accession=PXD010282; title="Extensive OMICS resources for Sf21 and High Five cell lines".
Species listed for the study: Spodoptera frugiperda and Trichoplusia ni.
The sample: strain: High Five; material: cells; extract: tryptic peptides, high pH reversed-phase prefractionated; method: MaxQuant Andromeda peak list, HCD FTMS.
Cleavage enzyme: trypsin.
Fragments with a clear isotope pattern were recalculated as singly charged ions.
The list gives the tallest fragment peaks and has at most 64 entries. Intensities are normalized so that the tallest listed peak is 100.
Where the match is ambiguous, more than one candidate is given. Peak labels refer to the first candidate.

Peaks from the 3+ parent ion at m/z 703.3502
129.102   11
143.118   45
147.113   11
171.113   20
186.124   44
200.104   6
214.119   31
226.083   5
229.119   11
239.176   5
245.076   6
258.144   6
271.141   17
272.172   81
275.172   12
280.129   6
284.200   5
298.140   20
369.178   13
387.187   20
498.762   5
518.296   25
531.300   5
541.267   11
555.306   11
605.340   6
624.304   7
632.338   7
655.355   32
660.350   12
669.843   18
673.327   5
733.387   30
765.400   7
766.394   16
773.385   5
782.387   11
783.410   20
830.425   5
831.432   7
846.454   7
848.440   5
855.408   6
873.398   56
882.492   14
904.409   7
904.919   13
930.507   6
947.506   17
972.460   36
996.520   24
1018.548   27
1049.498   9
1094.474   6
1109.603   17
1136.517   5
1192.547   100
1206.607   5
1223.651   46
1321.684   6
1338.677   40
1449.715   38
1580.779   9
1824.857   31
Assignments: 129.102 y1-H2O, 143.118 a2, 147.113 y1, 171.113 b2, 186.124 int(NV-CO), 214.119 int(NV), 229.119 int(ID), 245.076 int(DE), 258.144 y2-NH3, 275.172 y2, 284.200 b3, 498.762 y9++, 518.296 y5, 555.306 y10++, 624.304 b6-H2O, 655.355 y6, 669.843 y12++, 765.400 y7-H2O, 766.394 y7-NH3, 782.387 y14-NH3++, 783.410 y7, 855.408 y15++, 882.492 y8, 904.409 y16-NH3++, 972.460 b18-H2O++, 996.520 y9, 1109.603 y10, 1206.607 y11-NH3, 1223.651 y11, 1338.677 y12, 1449.715 y13-NH3, 1580.779 y14, 1824.857 y16
Leading candidate: GLIDENQN[+0.9840]NLNVQHGSVQK
Probability correct: 55%
Alternative assignments: GLIDENQNN[+0.9840]LNVQHGSVQK (confidence 40%)
Protein's organism: Trichoplusia ni
Observed mass: 2107.029 Da